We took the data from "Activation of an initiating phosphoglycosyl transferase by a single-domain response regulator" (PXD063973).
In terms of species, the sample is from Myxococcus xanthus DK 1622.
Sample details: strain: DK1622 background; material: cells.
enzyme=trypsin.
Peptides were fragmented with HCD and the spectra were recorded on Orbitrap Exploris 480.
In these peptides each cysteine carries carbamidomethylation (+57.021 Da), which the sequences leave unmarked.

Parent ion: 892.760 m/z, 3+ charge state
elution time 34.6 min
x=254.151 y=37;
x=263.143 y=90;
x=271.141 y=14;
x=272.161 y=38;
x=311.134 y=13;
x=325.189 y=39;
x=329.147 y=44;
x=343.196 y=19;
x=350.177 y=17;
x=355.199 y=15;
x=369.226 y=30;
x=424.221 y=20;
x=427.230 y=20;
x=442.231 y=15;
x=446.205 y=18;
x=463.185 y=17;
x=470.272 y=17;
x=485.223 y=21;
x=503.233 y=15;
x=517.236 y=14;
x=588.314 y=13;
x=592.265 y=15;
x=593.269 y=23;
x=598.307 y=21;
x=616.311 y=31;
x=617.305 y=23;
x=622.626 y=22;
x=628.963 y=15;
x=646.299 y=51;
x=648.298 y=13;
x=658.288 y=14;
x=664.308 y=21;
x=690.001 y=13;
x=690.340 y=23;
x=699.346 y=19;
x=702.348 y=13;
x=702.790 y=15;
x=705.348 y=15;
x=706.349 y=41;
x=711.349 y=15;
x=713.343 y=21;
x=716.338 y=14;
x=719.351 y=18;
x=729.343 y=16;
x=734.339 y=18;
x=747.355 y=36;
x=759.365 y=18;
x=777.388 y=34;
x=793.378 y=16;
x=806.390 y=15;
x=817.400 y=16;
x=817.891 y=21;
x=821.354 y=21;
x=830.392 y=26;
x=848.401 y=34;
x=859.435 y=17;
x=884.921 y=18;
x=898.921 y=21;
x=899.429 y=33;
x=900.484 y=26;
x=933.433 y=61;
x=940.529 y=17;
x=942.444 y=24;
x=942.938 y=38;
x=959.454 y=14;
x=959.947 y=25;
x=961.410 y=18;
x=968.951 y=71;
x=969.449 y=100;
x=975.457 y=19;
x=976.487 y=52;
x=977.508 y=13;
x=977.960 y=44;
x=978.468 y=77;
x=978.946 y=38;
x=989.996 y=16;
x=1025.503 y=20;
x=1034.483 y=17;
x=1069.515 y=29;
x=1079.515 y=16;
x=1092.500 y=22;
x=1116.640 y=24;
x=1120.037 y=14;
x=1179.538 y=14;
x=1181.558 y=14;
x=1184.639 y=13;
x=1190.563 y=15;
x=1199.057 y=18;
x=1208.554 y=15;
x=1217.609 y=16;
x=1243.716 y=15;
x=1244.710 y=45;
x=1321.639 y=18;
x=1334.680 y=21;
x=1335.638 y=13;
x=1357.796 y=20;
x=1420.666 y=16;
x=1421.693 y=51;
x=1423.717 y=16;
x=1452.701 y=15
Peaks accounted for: 263.143 (y(2) +LM) | 350.177 (y(3) +S) | 272.161 (b(3) +VAT) | 343.196 (b(4) +A) | 503.233 (b(5) +C) | 616.311 (b(6) +L) | 747.355 (b(7) +M) | 848.401 (b(8) +T) | 976.487 (b(9) +K) | 1334.680 (b(13)) | 1421.693 (b(14) +S) | 711.349 (b(14)^2+) | 817.400 (b(16)^2+ +PD) | 898.921 (b(17)^2+ +Y) | 942.444 (b(18)^2+ +S) | 977.960 (b(19)^2+ +A) | 1034.483 (b(20)^2+ +L) | 1025.503 (y(10)-18) | 254.151 (b(3)-18) | 325.189 (b(4)-18) | 485.223 (b(5)-18) | 598.307 (b(6)-18) | 729.343 (b(7)-18) | 830.392 (b(8)-18) | 959.454 (b(9)-17) | 702.348 (b(14)-18^2+) | 933.433 (b(18)-18^2+) | 968.951 (b(19)-18^2+) | 969.449 (b(19)-17^2+) | 1069.515 (b(21)-17^2+) | 1120.037 (b(22)-17^2+) | 1199.057 (b(24)-17^2+) | 588.314 (a(6)) | 446.205 (int TACL) | 463.185 (int SPDY) | 899.429 (b(17)^2+ M+1) | 942.938 (b(18)^2+ M+1) | 978.468 (b(19)^2+ M+1)
Best candidate: VATACLMTKPGGFSPDYSALSTASLM
Confidence: firm
Mods: only the fixed ones
Formula: C116H186N28O38S3
Calculated mass: 2675.2645 Da
Share of listed intensity explained: 50%
Cleavages seen: 16 of 25
From protein: Phosphoribosyl transferase domain protein (MXAN_1075, Q1DDD8)
Protein's organism: Myxococcus xanthus
Neutral mass: 2675.258 Da